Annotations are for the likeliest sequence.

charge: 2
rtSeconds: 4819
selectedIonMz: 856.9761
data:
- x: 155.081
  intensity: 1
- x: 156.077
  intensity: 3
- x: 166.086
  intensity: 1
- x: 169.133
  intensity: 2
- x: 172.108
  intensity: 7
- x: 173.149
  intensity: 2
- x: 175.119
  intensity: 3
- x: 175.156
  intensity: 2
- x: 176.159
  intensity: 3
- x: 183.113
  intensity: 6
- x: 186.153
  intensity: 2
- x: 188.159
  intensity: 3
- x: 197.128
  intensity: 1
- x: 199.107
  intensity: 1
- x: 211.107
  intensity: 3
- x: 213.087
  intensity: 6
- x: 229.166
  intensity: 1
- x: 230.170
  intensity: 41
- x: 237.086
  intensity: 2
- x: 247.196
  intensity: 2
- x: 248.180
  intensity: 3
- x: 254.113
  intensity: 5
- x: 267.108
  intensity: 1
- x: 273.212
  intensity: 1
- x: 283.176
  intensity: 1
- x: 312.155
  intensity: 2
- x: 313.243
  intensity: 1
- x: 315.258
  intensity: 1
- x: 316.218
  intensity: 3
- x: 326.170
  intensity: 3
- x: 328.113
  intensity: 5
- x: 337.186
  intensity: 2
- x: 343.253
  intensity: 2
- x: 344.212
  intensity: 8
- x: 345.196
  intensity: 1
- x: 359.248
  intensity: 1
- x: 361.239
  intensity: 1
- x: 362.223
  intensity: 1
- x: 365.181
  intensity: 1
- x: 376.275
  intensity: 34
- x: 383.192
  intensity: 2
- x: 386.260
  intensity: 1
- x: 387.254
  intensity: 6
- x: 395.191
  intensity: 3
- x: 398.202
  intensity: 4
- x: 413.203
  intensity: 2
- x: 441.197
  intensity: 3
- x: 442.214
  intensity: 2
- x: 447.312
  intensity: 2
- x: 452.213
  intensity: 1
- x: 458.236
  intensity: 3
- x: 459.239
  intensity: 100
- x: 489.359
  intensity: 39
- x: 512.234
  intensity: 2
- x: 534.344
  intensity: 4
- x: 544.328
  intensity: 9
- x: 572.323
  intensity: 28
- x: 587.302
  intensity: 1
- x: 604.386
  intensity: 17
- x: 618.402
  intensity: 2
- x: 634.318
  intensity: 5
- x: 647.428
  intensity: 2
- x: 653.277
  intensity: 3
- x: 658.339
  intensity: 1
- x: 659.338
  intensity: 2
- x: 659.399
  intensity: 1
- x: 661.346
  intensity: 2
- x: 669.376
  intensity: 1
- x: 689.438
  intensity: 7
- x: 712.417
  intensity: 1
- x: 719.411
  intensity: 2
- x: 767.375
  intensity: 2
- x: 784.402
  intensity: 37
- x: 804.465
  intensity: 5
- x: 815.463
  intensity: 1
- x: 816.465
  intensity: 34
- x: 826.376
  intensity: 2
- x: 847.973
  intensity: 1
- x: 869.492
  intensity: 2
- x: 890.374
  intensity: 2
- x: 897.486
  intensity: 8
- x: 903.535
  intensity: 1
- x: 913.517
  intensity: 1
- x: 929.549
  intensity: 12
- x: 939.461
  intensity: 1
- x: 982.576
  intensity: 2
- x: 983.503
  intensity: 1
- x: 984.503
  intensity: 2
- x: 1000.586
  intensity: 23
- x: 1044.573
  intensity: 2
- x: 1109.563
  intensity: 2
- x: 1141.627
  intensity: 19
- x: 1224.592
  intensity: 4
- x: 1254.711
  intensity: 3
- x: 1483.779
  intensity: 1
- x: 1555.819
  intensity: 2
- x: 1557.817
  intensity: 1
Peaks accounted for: 376.275 [y_1] | 489.359 [y_2] | 604.386 [y_3] | 719.411 [y_4] | 816.465 [y_5] | 929.549 [y_6] | 1044.573 [y_7] | 1141.627 [y_8] | 1254.711 [y_9] | 344.212 [b_1] | 459.239 [b_2] | 572.323 [b_3] | 669.376 [b_4] | 784.402 [b_5] | 897.486 [b_6] | 1109.563 [b_8] | 1224.592 [b_9] | 359.248 [y_1-17] | 442.214 [b_2-17] | 767.375 [b_5-17] | 316.218 [a_1] | 544.328 [a_3] | 869.492 [a_6] | 847.973 [p-18^2] | 213.087 [PD internal] | 326.170 [DIP internal] | 328.113 [PDD internal] | 441.197 [DIPD internal] | 653.277 [PDIPDD internal] | 230.170 [tag ion]
Putative peptide: [TMT6plex]-NDIPDIPDDIK[TMT6plex]
Est. probability: 99%
Formula: C70[13C]8H127N15[15N]2O25
Calculated mass: 1711.9398 Da
Error: -1.3 ppm
Bond coverage: 10 of 10
Measured neutral mass: 1711.938 Da
Order not shown by the fragments: none

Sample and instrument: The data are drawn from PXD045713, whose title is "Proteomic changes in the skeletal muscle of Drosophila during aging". This one is from Drosophila melanogaster. Conditions of this sample: run type: fraction series; strain: w1118; material: thorax (skeletal muscle), male; mixed conditions: age 1 week and 8 weeks; fraction: 1. Proteins were digested with trypsin. The measurements used Orbitrap Fusion as the mass spectrometer and HCD for fragmentation.